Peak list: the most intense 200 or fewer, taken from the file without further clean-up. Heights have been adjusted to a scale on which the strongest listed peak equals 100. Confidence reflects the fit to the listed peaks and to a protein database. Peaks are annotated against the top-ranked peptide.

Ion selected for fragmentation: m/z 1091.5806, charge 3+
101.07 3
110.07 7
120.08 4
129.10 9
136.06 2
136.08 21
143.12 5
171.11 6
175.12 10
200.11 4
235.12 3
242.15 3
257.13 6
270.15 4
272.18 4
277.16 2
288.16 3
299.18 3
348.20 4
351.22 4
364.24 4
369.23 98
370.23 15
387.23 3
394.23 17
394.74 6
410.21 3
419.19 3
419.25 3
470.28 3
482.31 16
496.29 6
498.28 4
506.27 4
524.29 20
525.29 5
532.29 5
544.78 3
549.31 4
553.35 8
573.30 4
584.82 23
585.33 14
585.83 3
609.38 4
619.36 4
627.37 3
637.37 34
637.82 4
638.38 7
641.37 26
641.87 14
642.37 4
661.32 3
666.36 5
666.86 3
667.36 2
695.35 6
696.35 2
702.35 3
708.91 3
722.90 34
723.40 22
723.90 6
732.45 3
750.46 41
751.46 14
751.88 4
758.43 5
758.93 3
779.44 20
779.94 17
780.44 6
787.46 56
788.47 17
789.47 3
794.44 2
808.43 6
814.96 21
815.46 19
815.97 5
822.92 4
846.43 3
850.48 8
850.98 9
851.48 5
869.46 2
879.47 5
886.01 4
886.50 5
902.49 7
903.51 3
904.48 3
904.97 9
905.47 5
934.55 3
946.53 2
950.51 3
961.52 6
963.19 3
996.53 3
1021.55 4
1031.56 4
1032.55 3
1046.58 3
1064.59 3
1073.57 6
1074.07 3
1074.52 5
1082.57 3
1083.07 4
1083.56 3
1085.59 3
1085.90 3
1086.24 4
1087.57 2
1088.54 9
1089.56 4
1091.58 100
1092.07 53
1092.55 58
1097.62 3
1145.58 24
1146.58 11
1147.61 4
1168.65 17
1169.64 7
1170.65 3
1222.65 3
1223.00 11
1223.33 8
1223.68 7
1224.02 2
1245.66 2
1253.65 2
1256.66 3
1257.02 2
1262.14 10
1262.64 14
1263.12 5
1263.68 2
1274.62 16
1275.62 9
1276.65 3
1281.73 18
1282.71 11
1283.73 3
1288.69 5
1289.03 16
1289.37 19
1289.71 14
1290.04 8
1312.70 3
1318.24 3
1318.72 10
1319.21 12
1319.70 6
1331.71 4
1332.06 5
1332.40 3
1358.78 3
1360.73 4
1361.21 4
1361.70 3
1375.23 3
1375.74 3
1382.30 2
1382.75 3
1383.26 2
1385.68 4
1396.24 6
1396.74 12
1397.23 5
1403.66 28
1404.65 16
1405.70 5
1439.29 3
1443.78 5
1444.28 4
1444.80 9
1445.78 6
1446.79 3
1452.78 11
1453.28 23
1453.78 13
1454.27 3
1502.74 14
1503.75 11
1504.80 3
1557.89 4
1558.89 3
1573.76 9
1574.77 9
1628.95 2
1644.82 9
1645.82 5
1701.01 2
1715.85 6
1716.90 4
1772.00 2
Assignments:
y1 +R: 175.12
y2 +P: 272.18
y3 +P: 369.23
y4 +L: 482.31
y5 +A: 553.35
y7 +PH: 787.46
y7²⁺: 394.23
y8 +D: 902.49
y10 +GE: 1088.54
y10²⁺: 544.78
y11 +G: 1145.58
y11²⁺: 573.30
y12 +E: 1274.62
y12²⁺: 637.82
y13 +E: 1403.66
y13²⁺: 702.35
y14 +V: 1502.74
y14²⁺: 751.88
y15 +A: 1573.76
y16 +A: 1644.82
y16²⁺: 822.92
y17 +A: 1715.85
y24²⁺: 1262.14
y26²⁺ +II: 1375.23
b3 +TSV: 288.16
b4 +V: 387.23
b5 +H: 524.29
b6 +I: 637.37
b7 +I: 750.46
b9 +PS: 934.55
b10 +Y: 1097.62
b10²⁺: 549.31
b11 +A: 1168.65
b11²⁺: 584.82
b12 +L: 1281.73
b12²⁺: 641.37
b13 +Y: 1444.80
b13²⁺: 722.90
b14 +L: 1557.89
b14²⁺: 779.44
b15²⁺ +A: 814.96
b16²⁺ +A: 850.48
b17²⁺ +A: 886.01
b20²⁺ +VEE: 1064.59
y3-H2O: 351.22
b3-H2O: 270.15
b5-H2O: 506.27
b6-H2O: 619.36
b7-H2O: 732.45
a5: 496.29
precursor-H2O³⁺: 1085.59
precursor-NH3³⁺: 1085.90
precursor³⁺: 1091.58
int AV-CO: 143.12
int AV: 171.11
int PH: 235.12
int AAV: 242.15
int LY: 277.16
int HII: 364.24
int PSYA: 419.19
int PSYALY: 695.35
imm. H: 110.07
imm. Y: 136.08
y3 iso1: 370.23
y7²⁺ iso1: 394.74
b5 iso1: 525.29
b11²⁺ iso1: 585.33
b11²⁺ iso2: 585.83
b6 iso1: 638.38
b12²⁺ iso1: 641.87
int PSYALY iso1: 696.35
b13²⁺ iso1: 723.40
b13²⁺ iso2: 723.90
b7 iso1: 751.46
b14²⁺ iso1: 779.94
b14²⁺ iso2: 780.44
y7 iso1: 788.47
y7 iso2: 789.47
b15²⁺ iso1: 815.46
b16²⁺ iso1: 850.98
b16²⁺ iso2: 851.48
precursor-NH3³⁺ iso1: 1086.24
y11 iso1: 1146.58
y24²⁺ iso1: 1262.64
y12 iso1: 1275.62
y26²⁺ iso1: 1375.74
y14 iso1: 1503.75
b14 iso1: 1558.89
y15 iso1: 1574.77
y16 iso1: 1645.82
Candidate peptides:
- TSVVHIIPSYALYLAAAVEEGGEDPHALPPR | very strong
Modified residues: none | Elemental formula: C149H230N38O45 | Precursor mass error: +9.8 ppm | Intensity explained: 63% | Cleavages seen: 25 of 30 | From protein: Phenylacetate-coenzyme A ligase (paaK-3, Q727W9) | Protein's organism: Nitratidesulfovibrio vulgaris | Precursor neutral mass: 3271.720 Da | Stretches of unproven order: T1-V3, P8-S9, G22-E23, P25-H26

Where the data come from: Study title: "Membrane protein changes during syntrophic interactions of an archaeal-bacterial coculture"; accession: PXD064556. Organisms in this study: Nitratidesulfovibrio vulgaris str. Hildenborough and Methanococcus maripaludis S2. Recorded for this sample: material: whole cells; medium: CCMA medium, anaerobic, 37 °C; time: stationary phase. Proteins were proteolysed with trypsin. The fragmentation method was HCD, and the measurements were made on Orbitrap Exploris 480.